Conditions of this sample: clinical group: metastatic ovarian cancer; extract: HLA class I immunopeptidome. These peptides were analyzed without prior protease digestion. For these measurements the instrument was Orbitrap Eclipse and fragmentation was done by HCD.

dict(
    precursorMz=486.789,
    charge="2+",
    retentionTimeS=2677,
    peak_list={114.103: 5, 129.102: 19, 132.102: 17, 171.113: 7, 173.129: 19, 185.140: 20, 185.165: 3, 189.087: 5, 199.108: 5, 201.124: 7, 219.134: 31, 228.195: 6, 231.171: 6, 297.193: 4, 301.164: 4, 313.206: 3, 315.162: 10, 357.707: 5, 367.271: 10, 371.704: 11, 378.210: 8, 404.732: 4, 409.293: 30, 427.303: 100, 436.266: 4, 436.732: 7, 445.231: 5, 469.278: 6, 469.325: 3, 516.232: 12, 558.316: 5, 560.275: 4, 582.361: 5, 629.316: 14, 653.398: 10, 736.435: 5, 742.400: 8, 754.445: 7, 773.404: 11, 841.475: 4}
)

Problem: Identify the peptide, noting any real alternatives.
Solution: {"TPAKAIATSL": 0.99}

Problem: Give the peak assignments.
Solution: 132.102: y1, 171.113: a2, 199.108: b2, 201.124: y2-H2O, 219.134: y2, 297.193: internal-PAK, 436.266: y9++, 469.278: b5, 582.361: b6, 653.398: b7, 736.435: b8-H2O, 754.445: b8, 841.475: b9

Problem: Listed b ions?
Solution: b2, b5, b6, b7, b8 and b9.

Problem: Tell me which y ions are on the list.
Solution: y1, y2 and y9.